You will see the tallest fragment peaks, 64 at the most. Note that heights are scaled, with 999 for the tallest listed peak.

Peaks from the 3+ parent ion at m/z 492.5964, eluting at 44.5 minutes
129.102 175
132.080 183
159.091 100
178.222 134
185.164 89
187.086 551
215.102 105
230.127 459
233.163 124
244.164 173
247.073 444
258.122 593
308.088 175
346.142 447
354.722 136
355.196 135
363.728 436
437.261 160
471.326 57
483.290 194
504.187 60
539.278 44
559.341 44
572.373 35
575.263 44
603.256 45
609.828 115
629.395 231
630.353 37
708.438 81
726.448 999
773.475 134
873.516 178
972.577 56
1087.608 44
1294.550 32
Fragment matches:
y2 244.164
y4 471.326
y5 572.373
y6 629.395
y7 726.448
y7^2 363.728
y8 873.516
y8^2 437.261
y9 972.577
y10 1087.608
y11^2 609.828
b2 258.122
b4 504.187
b5 603.256
y1-18 129.102
y7-18 708.438
y7-18^2 354.722
a2 230.127
a5 575.263
internal DV 215.102
internal MD 247.073
internal MDV 346.142
internal PGTV 355.196
internal PGTVK 483.290
immonium W 159.091
Top candidate: AWMDVFPGTVKPK
Chance of being right: 0.99
Modifications: none; Calculated mass: 1474.7643 Da; Error: +2.1 ppm; Bonds covered: 9 of 12; Taxon: Mycolicibacterium smegmatis; Residues the ladder does not order: A1-W2, V10-K11, P12-K13

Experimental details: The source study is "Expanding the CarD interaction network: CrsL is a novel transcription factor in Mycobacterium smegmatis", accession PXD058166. The sample was sourced from Mycolicibacterium smegmatis. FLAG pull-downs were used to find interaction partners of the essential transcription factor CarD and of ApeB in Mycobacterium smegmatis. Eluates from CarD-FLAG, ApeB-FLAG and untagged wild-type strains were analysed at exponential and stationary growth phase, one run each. Conditions of this sample: material: cells; genotype: ApeB-FLAG; treatment: anhydrotetracycline induction; dose: 10 ng/mL anhydrotetracycline; time: stationary phase (24 h); medium: Middlebrook 7H9 with 0.2% glycerol and 0.05% Tween 80; extract: anti-FLAG immunoprecipitation eluate. Protease for the digest: trypsin. Acquisition details: instrument Orbitrap Fusion Lumos, fragmentation HCD.